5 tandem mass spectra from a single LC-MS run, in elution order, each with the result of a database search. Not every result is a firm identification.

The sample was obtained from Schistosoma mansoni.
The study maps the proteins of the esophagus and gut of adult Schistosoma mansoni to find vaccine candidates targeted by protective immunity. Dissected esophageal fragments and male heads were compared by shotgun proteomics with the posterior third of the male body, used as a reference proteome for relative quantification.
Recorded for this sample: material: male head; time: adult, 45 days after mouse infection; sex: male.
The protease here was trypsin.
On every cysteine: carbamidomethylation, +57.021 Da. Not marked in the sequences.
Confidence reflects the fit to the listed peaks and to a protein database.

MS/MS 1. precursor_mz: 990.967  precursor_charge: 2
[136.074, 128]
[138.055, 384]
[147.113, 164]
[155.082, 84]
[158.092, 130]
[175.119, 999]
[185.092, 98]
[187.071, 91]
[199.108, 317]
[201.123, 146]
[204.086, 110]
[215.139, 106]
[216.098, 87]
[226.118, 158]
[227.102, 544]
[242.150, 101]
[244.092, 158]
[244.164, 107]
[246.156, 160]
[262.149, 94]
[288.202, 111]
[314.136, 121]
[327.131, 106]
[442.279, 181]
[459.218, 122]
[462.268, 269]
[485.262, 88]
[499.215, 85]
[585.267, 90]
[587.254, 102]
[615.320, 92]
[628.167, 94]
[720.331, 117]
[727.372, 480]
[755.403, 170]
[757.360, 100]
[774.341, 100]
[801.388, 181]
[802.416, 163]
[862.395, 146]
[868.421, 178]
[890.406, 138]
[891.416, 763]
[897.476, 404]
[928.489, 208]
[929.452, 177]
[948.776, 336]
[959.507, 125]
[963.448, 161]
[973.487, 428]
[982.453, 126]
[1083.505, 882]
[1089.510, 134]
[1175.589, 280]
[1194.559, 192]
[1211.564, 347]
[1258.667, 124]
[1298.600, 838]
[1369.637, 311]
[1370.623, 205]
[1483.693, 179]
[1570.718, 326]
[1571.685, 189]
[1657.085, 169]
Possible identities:
#1 IAPESNASQTNNYESISR - almost certain
Calculated mass: 1979.9185 Da
Share of listed intensity explained: 37%
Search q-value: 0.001
Peak assignments:
[136.074, 128] [immonium Y]
[138.055, 384] [n/a]
[147.113, 164] [n/a]
[155.082, 84] [n/a]
[158.092, 130] [y(1)-NH3]
[175.119, 999] [y(1)]
[185.092, 98] [n/a]
[187.071, 91] [n/a]
[199.108, 317] [n/a]
[201.123, 146] [n/a]
[204.086, 110] [n/a]
[215.139, 106] [n/a]
[216.098, 87] [n/a]
[226.118, 158] [n/a]
[227.102, 544] [n/a]
[242.150, 101] [n/a]
[244.092, 158] [n/a]
[244.164, 107] [n/a]
[246.156, 160] [n/a]
[262.149, 94] [y(2)]
[288.202, 111] [n/a]
[314.136, 121] [int(PES)]
[327.131, 106] [n/a]
[442.279, 181] [n/a]
[459.218, 122] [n/a]
[462.268, 269] [y(4)]
[485.262, 88] [n/a]
[499.215, 85] [int(PESNA)]
[585.267, 90] [n/a]
[587.254, 102] [n/a]
[615.320, 92] [n/a]
[628.167, 94] [n/a]
[720.331, 117] [n/a]
[727.372, 480] [n/a]
[755.403, 170] [n/a]
[757.360, 100] [n/a]
[774.341, 100] [n/a]
[801.388, 181] [n/a]
[802.416, 163] [n/a]
[862.395, 146] [n/a]
[868.421, 178] [y(7)]
[890.406, 138] [y(16)-NH3++]
[891.416, 763] [n/a]
[897.476, 404] [n/a]
[928.489, 208] [n/a]
[929.452, 177] [n/a]
[948.776, 336] [n/a]
[959.507, 125] [n/a]
[963.448, 161] [n/a]
[973.487, 428] [n/a]
[982.453, 126] [y(8)]
[1083.505, 882] [y(9)]
[1089.510, 134] [n/a]
[1175.589, 280] [n/a]
[1194.559, 192] [y(10)-NH3]
[1211.564, 347] [y(10)]
[1258.667, 124] [n/a]
[1298.600, 838] [y(11)]
[1369.637, 311] [y(12)]
[1370.623, 205] [n/a]
[1483.693, 179] [y(13)]
[1570.718, 326] [y(14)]
[1571.685, 189] [n/a]
[1657.085, 169] [n/a]

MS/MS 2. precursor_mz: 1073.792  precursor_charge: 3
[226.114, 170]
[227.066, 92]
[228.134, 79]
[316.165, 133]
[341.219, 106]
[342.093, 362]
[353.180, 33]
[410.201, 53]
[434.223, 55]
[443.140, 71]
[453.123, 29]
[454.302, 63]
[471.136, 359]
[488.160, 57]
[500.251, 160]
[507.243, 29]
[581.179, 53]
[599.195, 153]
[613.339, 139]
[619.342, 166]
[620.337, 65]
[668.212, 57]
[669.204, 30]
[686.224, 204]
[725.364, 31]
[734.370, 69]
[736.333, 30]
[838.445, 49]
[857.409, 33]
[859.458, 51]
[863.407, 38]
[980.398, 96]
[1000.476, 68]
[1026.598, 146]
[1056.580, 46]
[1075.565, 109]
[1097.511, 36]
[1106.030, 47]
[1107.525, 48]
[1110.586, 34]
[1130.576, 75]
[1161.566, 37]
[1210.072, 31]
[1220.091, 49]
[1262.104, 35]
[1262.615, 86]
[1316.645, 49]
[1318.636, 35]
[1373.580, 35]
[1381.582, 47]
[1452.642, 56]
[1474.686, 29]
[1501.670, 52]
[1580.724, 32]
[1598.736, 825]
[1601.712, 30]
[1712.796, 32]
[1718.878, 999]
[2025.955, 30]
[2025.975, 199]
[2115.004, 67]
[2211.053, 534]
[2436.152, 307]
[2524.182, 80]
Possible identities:
#1 VVAMALNNFGCGHM[Oxidation]NPDDCYLSSVCVDR picked at isotope +2 - less likely
#2 VVAM[Oxidation]ALNNFGCGHMNPDDCYLSSVCVDR picked at isotope +2 - less likely
Peak assignments for the leading candidate:
[226.114, 170] [n/a]
[227.066, 92] [n/a]
[228.134, 79] [n/a]
[316.165, 133] [n/a]
[341.219, 106] [n/a]
[342.093, 362] [n/a]
[353.180, 33] [n/a]
[410.201, 53] [n/a]
[434.223, 55] [n/a]
[443.140, 71] [n/a]
[453.123, 29] [n/a]
[454.302, 63] [n/a]
[471.136, 359] [n/a]
[488.160, 57] [n/a]
[500.251, 160] [n/a]
[507.243, 29] [n/a]
[581.179, 53] [n/a]
[599.195, 153] [n/a]
[613.339, 139] [n/a]
[619.342, 166] [n/a]
[620.337, 65] [n/a]
[668.212, 57] [n/a]
[669.204, 30] [n/a]
[686.224, 204] [n/a]
[725.364, 31] [n/a]
[734.370, 69] [n/a]
[736.333, 30] [n/a]
[838.445, 49] [n/a]
[857.409, 33] [n/a]
[859.458, 51] [n/a]
[863.407, 38] [n/a]
[980.398, 96] [b(18)++]
[1000.476, 68] [b(10)-NH3]
[1026.598, 146] [n/a]
[1056.580, 46] [n/a]
[1075.565, 109] [n/a]
[1097.511, 36] [n/a]
[1106.030, 47] [n/a]
[1107.525, 48] [n/a]
[1110.586, 34] [n/a]
[1130.576, 75] [n/a]
[1161.566, 37] [n/a]
[1210.072, 31] [n/a]
[1220.091, 49] [n/a]
[1262.104, 35] [n/a]
[1262.615, 86] [n/a]
[1316.645, 49] [n/a]
[1318.636, 35] [n/a]
[1373.580, 35] [y(11)]
[1381.582, 47] [n/a]
[1452.642, 56] [n/a]
[1474.686, 29] [n/a]
[1501.670, 52] [n/a]
[1580.724, 32] [n/a]
[1598.736, 825] [n/a]
[1601.712, 30] [n/a]
[1712.796, 32] [n/a]
[1718.878, 999] [n/a]
[2025.955, 30] [n/a]
[2025.975, 199] [n/a]
[2115.004, 67] [n/a]
[2211.053, 534] [n/a]
[2436.152, 307] [n/a]
[2524.182, 80] [n/a]

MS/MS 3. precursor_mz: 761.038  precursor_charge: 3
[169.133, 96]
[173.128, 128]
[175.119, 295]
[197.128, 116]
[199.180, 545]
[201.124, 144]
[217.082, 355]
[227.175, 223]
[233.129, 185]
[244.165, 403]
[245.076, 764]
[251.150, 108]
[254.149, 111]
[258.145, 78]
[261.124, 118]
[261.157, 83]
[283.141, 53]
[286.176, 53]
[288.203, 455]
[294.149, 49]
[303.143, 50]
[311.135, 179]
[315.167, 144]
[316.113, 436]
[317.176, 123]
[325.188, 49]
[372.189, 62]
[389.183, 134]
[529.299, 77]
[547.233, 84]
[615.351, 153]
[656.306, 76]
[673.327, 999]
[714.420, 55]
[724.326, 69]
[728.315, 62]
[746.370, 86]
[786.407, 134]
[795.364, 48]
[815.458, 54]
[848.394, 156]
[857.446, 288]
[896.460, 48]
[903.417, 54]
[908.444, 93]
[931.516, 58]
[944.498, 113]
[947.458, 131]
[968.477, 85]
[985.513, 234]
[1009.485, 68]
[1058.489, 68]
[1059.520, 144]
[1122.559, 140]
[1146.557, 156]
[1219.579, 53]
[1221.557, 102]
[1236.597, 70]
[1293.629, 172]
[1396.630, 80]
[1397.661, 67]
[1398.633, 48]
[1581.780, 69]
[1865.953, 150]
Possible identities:
#1 DEAVTALALCNHQAIPNTEGR picked at isotope +1 - almost certain
Calculated mass: 2279.0964 Da
Share of listed intensity explained: 43%
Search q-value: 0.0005
Source protein: Heterogeneous nuclear ribonucleoprotein l (Hnrnp l), putative (C4QB35)
Residues: 481-501
Peak assignments:
[169.133, 96] [n/a]
[173.128, 128] [int(VT-CO)]
[175.119, 295] [y(1)]
[197.128, 116] [n/a]
[199.180, 545] [n/a]
[201.124, 144] [int(VT)]
[217.082, 355] [a(2)]
[227.175, 223] [n/a]
[233.129, 185] [n/a]
[244.165, 403] [n/a]
[245.076, 764] [b(2)]
[251.150, 108] [n/a]
[254.149, 111] [n/a]
[258.145, 78] [n/a]
[261.124, 118] [n/a]
[261.157, 83] [n/a]
[283.141, 53] [n/a]
[286.176, 53] [int(TAL)]
[288.203, 455] [n/a]
[294.149, 49] [n/a]
[303.143, 50] [n/a]
[311.135, 179] [n/a]
[315.167, 144] [n/a]
[316.113, 436] [b(3)]
[317.176, 123] [n/a]
[325.188, 49] [int(IPN)]
[372.189, 62] [n/a]
[389.183, 134] [n/a]
[529.299, 77] [n/a]
[547.233, 84] [n/a]
[615.351, 153] [n/a]
[656.306, 76] [y(6)-NH3]
[673.327, 999] [y(6)]
[714.420, 55] [n/a]
[724.326, 69] [n/a]
[728.315, 62] [n/a]
[746.370, 86] [n/a]
[786.407, 134] [y(7)]
[795.364, 48] [n/a]
[815.458, 54] [n/a]
[848.394, 156] [n/a]
[857.446, 288] [y(8)]
[896.460, 48] [n/a]
[903.417, 54] [n/a]
[908.444, 93] [n/a]
[931.516, 58] [n/a]
[944.498, 113] [n/a]
[947.458, 131] [n/a]
[968.477, 85] [y(9)-NH3]
[985.513, 234] [y(9)]
[1009.485, 68] [n/a]
[1058.489, 68] [n/a]
[1059.520, 144] [n/a]
[1122.559, 140] [y(10)]
[1146.557, 156] [n/a]
[1219.579, 53] [y(11)-NH3]
[1221.557, 102] [n/a]
[1236.597, 70] [y(11)]
[1293.629, 172] [n/a]
[1396.630, 80] [y(12)]
[1397.661, 67] [n/a]
[1398.633, 48] [n/a]
[1581.780, 69] [n/a]
[1865.953, 150] [n/a]

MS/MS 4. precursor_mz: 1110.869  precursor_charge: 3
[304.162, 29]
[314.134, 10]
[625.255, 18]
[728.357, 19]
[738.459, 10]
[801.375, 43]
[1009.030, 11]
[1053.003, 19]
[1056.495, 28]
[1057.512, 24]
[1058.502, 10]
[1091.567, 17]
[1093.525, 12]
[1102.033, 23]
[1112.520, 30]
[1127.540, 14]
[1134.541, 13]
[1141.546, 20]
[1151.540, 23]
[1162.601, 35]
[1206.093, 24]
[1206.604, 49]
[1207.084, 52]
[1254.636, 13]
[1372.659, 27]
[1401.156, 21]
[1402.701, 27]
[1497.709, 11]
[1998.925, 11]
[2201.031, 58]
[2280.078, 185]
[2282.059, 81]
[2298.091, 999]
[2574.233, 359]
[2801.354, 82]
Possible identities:
#1 TGGPTDGGIYLPPSSSTAVVNETGGGRPSSPEER picked at isotope +1 - about even
Peak assignments:
[304.162, 29] [y(2)]
[314.134, 10] [int(PTD)]
[625.255, 18] [b(8)-H2O]
[728.357, 19] [n/a]
[738.459, 10] [n/a]
[801.375, 43] [y(7)]
[1009.030, 11] [n/a]
[1053.003, 19] [n/a]
[1056.495, 28] [n/a]
[1057.512, 24] [n/a]
[1058.502, 10] [n/a]
[1091.567, 17] [n/a]
[1093.525, 12] [n/a]
[1102.033, 23] [n/a]
[1112.520, 30] [n/a]
[1127.540, 14] [n/a]
[1134.541, 13] [n/a]
[1141.546, 20] [n/a]
[1151.540, 23] [n/a]
[1162.601, 35] [n/a]
[1206.093, 24] [y(24)++]
[1206.604, 49] [y(24)++ isotope]
[1207.084, 52] [n/a]
[1254.636, 13] [n/a]
[1372.659, 27] [y(27)++]
[1401.156, 21] [n/a]
[1402.701, 27] [n/a]
[1497.709, 11] [n/a]
[1998.925, 11] [y(20)-H2O]
[2201.031, 58] [y(22)]
[2280.078, 185] [y(23)-H2O]
[2282.059, 81] [n/a]
[2298.091, 999] [y(23)]
[2574.233, 359] [y(25)]
[2801.354, 82] [y(28)]

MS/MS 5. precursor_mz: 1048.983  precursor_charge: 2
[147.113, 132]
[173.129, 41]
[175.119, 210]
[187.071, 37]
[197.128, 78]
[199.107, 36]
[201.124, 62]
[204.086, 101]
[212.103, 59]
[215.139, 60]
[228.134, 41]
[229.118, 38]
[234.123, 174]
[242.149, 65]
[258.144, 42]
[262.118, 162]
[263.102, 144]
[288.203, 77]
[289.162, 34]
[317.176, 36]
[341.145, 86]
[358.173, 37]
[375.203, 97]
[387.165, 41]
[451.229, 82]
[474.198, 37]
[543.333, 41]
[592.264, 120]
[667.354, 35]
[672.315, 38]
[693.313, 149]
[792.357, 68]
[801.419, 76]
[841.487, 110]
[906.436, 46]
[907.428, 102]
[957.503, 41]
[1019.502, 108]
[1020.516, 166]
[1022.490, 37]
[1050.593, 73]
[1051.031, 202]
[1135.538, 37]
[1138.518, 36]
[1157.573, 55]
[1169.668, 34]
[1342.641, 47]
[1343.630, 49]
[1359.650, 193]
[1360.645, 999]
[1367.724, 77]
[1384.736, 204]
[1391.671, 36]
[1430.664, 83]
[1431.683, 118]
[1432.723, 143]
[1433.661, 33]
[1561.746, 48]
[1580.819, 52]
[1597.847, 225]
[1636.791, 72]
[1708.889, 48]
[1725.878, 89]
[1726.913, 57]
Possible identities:
#1 FDAQGFAPQDINVTSSENR picked at isotope +1 - about even
#2 FDAQGFAPQ[Deamidated]DINVTSSENR - less likely
#3 FDAQ[Deamidated]GFAPQDINVTSSENR - less likely
Peak assignments for the leading candidate:
[147.113, 132] [n/a]
[173.129, 41] [n/a]
[175.119, 210] [y(1)]
[187.071, 37] [n/a]
[197.128, 78] [n/a]
[199.107, 36] [n/a]
[201.124, 62] [n/a]
[204.086, 101] [n/a]
[212.103, 59] [n/a]
[215.139, 60] [n/a]
[228.134, 41] [n/a]
[229.118, 38] [n/a]
[234.123, 174] [n/a]
[242.149, 65] [n/a]
[258.144, 42] [n/a]
[262.118, 162] [n/a]
[263.102, 144] [b(2)]
[288.203, 77] [n/a]
[289.162, 34] [y(2)]
[317.176, 36] [n/a]
[341.145, 86] [n/a]
[358.173, 37] [n/a]
[375.203, 97] [n/a]
[387.165, 41] [n/a]
[451.229, 82] [n/a]
[474.198, 37] [n/a]
[543.333, 41] [n/a]
[592.264, 120] [y(5)]
[667.354, 35] [n/a]
[672.315, 38] [n/a]
[693.313, 149] [y(6)]
[792.357, 68] [n/a]
[801.419, 76] [n/a]
[841.487, 110] [n/a]
[906.436, 46] [y(8)]
[907.428, 102] [n/a]
[957.503, 41] [n/a]
[1019.502, 108] [y(9)]
[1020.516, 166] [n/a]
[1022.490, 37] [n/a]
[1050.593, 73] [n/a]
[1051.031, 202] [n/a]
[1135.538, 37] [n/a]
[1138.518, 36] [n/a]
[1157.573, 55] [n/a]
[1169.668, 34] [n/a]
[1342.641, 47] [y(12)-NH3]
[1343.630, 49] [n/a]
[1359.650, 193] [y(12)]
[1360.645, 999] [y(12) isotope]
[1367.724, 77] [n/a]
[1384.736, 204] [n/a]
[1391.671, 36] [n/a]
[1430.664, 83] [y(13)]
[1431.683, 118] [n/a]
[1432.723, 143] [n/a]
[1433.661, 33] [n/a]
[1561.746, 48] [n/a]
[1580.819, 52] [n/a]
[1597.847, 225] [n/a]
[1636.791, 72] [n/a]
[1708.889, 48] [n/a]
[1725.878, 89] [n/a]
[1726.913, 57] [n/a]